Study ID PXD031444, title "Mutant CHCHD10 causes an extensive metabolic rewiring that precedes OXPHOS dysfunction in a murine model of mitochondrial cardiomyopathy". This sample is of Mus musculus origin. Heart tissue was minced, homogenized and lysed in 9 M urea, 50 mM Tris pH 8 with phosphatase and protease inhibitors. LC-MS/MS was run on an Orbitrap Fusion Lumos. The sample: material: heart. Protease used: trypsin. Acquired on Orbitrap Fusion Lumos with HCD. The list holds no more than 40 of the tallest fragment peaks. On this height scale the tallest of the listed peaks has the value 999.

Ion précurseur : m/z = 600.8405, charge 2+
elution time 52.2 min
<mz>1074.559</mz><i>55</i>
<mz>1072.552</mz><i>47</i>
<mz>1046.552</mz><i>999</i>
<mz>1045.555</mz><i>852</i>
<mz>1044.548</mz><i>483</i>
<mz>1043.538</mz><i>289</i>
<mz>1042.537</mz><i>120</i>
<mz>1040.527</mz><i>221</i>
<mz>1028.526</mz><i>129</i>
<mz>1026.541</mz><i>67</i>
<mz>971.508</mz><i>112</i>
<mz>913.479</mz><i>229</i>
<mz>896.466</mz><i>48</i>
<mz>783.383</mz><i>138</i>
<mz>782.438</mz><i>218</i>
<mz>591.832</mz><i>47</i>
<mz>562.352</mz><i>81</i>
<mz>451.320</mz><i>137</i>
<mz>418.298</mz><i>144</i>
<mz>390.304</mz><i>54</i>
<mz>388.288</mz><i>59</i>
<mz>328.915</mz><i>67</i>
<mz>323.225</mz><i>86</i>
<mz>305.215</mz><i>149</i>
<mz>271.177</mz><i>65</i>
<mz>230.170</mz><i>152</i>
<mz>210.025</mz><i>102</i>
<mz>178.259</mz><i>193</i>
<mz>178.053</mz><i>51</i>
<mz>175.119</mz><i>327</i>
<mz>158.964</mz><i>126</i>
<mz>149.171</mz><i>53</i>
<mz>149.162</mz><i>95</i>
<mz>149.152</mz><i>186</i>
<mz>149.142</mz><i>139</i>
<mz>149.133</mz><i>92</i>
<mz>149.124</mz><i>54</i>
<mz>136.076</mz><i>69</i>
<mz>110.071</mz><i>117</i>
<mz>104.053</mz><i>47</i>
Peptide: (tmtpro)-LGSYGMIR
Certainty: 99%
Mods: a TMTpro tag on the N-terminus
Molecular formula: C47[13C]7H90N12[15N]2O14S
Monoisotopic mass: 1199.6657 Da
Explained intensity: 23%
Bond coverage: 5 of 7
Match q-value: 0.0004
Residues whose order the peaks leave open: G2-S3, Y4-G5
Fragment assignments:
<mz>1074.559</mz><i>55</i> unassigned
<mz>1072.552</mz><i>47</i> unassigned
<mz>1046.552</mz><i>999</i> unassigned
<mz>1045.555</mz><i>852</i> unassigned
<mz>1044.548</mz><i>483</i> unassigned
<mz>1043.538</mz><i>289</i> unassigned
<mz>1042.537</mz><i>120</i> unassigned
<mz>1040.527</mz><i>221</i> unassigned
<mz>1028.526</mz><i>129</i> unassigned
<mz>1026.541</mz><i>67</i> unassigned
<mz>971.508</mz><i>112</i> unassigned
<mz>913.479</mz><i>229</i> b6
<mz>896.466</mz><i>48</i> unassigned
<mz>783.383</mz><i>138</i> y7
<mz>782.438</mz><i>218</i> b5
<mz>591.832</mz><i>47</i> prec-H2O++
<mz>562.352</mz><i>81</i> b3
<mz>451.320</mz><i>137</i> unassigned
<mz>418.298</mz><i>144</i> b1
<mz>390.304</mz><i>54</i> a1
<mz>388.288</mz><i>59</i> unassigned
<mz>328.915</mz><i>67</i> unassigned
<mz>323.225</mz><i>86</i> unassigned
<mz>305.215</mz><i>149</i> intact tag
<mz>271.177</mz><i>65</i> y2-NH3
<mz>230.170</mz><i>152</i> unassigned
<mz>210.025</mz><i>102</i> unassigned
<mz>178.259</mz><i>193</i> unassigned
<mz>178.053</mz><i>51</i> unassigned
<mz>175.119</mz><i>327</i> y1
<mz>158.964</mz><i>126</i> unassigned
<mz>149.171</mz><i>53</i> unassigned
<mz>149.162</mz><i>95</i> unassigned
<mz>149.152</mz><i>186</i> unassigned
<mz>149.142</mz><i>139</i> unassigned
<mz>149.133</mz><i>92</i> unassigned
<mz>149.124</mz><i>54</i> unassigned
<mz>136.076</mz><i>69</i> Y immonium
<mz>110.071</mz><i>117</i> unassigned
<mz>104.053</mz><i>47</i> M immonium